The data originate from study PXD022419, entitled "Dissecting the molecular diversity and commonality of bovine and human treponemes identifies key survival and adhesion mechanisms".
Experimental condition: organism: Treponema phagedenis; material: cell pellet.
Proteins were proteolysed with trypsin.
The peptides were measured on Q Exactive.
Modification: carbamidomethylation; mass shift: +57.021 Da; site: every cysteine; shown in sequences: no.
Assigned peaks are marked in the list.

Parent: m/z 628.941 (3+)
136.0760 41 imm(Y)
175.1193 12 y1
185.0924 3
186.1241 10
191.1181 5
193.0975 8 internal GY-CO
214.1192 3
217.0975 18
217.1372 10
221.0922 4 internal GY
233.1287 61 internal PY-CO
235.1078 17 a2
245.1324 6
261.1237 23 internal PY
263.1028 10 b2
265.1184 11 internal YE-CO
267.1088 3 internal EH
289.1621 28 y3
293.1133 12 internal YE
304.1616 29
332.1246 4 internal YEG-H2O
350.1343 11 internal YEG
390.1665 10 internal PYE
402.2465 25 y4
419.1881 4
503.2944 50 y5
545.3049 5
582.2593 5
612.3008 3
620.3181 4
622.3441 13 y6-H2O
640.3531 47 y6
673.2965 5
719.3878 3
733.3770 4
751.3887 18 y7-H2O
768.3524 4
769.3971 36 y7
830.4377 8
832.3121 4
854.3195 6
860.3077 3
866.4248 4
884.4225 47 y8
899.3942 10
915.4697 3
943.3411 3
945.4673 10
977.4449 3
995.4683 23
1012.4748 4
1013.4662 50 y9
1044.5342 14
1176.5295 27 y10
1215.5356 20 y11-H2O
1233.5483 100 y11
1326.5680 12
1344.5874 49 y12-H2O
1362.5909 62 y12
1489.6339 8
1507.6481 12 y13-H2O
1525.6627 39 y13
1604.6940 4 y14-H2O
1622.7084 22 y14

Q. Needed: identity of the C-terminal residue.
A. R (arginine).

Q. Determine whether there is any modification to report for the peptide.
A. No modifications to list.

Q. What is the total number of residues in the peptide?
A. 16 amino acid residues.

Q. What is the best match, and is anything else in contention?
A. FDPYEGYEDEHTIGGR - 99%
Probable second peptide in the scan: NVVDGIDGEAIR [z=2] - b2 214.12, y5 545.30, y8 830.44, y9 945.47, y10 1044.53